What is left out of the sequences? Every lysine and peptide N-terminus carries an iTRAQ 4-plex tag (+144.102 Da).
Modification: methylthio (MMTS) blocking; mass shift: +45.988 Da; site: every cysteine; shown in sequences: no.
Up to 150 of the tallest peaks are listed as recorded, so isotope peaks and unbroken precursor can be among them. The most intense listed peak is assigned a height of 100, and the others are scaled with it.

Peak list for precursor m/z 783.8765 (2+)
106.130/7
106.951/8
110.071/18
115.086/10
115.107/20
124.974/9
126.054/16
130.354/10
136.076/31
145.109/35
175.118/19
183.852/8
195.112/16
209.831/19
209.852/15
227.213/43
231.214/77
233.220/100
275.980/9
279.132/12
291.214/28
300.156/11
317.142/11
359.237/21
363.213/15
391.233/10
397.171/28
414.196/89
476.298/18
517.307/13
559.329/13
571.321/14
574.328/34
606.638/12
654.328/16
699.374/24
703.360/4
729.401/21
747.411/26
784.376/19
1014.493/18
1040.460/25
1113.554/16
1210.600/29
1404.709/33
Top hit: TITGGPYCGLPPSN (prob. 0.80)
Peak annotations: tag reporter 115.107, imm. Y 136.076, whole tag 145.109, y3 317.142, b2 359.237, y4-NH3 397.171, y4 414.196, b4 517.307, b5 574.328, b9 1040.460

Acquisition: Organisms in this study: Triticum aestivum and Triticum turgidum subsp. durum. Digest: trypsin. These spectra were measured on Q Exactive HF.